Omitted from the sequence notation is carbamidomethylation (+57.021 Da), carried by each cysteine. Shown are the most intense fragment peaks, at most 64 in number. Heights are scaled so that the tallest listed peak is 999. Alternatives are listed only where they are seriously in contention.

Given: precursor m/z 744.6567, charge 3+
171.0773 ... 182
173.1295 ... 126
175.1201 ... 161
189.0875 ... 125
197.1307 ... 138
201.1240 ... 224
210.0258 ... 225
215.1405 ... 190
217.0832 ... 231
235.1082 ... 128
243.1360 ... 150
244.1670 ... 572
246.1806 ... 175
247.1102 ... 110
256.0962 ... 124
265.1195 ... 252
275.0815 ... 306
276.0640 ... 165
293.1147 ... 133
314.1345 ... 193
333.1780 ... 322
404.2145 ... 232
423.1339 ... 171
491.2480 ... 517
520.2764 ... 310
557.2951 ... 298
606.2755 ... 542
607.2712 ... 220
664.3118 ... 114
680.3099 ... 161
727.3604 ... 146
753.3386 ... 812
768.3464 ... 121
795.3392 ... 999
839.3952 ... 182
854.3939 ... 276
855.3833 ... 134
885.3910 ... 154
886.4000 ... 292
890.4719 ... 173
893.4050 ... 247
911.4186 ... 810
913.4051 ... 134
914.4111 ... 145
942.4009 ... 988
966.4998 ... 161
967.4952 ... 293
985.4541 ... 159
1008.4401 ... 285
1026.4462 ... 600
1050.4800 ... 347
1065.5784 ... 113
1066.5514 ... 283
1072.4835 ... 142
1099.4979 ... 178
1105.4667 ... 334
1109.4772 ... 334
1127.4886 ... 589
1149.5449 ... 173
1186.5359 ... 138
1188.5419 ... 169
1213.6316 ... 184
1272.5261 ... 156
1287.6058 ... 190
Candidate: KYEVCDFYTDGTFDSAGEK
Confidence: confident, 99%
Could also be: nothing close
Modified residues: only the fixed ones | Calculated mass: 2230.9365 Da | Mass error: +5.3 ppm | Bonds covered: 13 of 18 | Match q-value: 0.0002 | Residues the ladder does not order: K1-V4, G17-K19
Explained peaks: y3 333.18; y4 404.21; y5 491.25; y6 606.28; y7 753.34; y8 854.39; y9 911.42; y10 1026.45; y11 1127.49; b4 520.28; b5 680.31; b6 795.34; b7 942.40; b8 1105.47; y9-H2O 893.41; y10-H2O 1008.44; y11-H2O 1109.48; y12-H2O 1272.53; a7 914.41; internal TD-CO 189.09; internal TD 217.08; internal YT-H2O 247.11; internal YT 265.12; internal CD 276.06; internal YE 293.11; internal CDF 423.13

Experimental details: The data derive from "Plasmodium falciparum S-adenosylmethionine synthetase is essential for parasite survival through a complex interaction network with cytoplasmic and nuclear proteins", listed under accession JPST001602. Recorded for this sample: organism: Plasmodium falciparum; strain: NF54; extract: streptavidin pull-down of biotinylated proteins; method: nanoLC-MS/MS Orbitrap Exploris 480 DDA positive mode. Peptides were produced with trypsin as the protease. Dissociation method: HCD.